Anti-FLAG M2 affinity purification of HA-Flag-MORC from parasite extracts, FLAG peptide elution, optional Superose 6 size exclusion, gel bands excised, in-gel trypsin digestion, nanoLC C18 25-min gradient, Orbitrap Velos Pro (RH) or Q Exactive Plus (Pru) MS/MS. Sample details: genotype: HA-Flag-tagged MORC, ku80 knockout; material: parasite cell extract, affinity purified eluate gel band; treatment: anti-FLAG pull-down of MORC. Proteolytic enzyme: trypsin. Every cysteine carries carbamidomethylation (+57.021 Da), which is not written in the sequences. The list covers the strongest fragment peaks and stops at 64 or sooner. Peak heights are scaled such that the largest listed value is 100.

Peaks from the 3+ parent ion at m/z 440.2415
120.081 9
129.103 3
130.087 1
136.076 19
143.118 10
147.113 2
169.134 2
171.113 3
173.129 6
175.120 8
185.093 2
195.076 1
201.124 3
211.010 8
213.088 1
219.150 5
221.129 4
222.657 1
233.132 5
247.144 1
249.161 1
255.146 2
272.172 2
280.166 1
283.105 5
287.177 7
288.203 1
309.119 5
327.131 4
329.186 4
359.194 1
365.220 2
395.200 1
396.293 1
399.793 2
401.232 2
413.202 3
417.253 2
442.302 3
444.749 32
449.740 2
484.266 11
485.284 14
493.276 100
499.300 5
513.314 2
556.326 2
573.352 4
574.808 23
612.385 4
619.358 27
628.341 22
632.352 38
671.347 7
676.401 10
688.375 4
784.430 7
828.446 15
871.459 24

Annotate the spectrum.
175.12 (y1); 222.66 (y3^2+); 573.35 (y4); 287.18 (y4^2+); 688.38 (y5); 401.23 (y6^2+); 444.75 (y7^2+); 493.28 (y8^2+); 329.19 (y8^3+); 574.81 (y9^2+); 171.11 (b2); 556.33 (y4-NH3); 671.35 (y5-NH3); 784.43 (y6-NH3); 871.46 (y7-NH3); 484.27 (y8-H2O^2+); 143.12 (a2); 173.13 (SL-CO internal); 185.09 (PS internal); 201.12 (SL internal); 413.20 (PSLD internal); 136.08 (imm Y)

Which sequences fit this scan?
GIYPSLDELRR, probability 0.99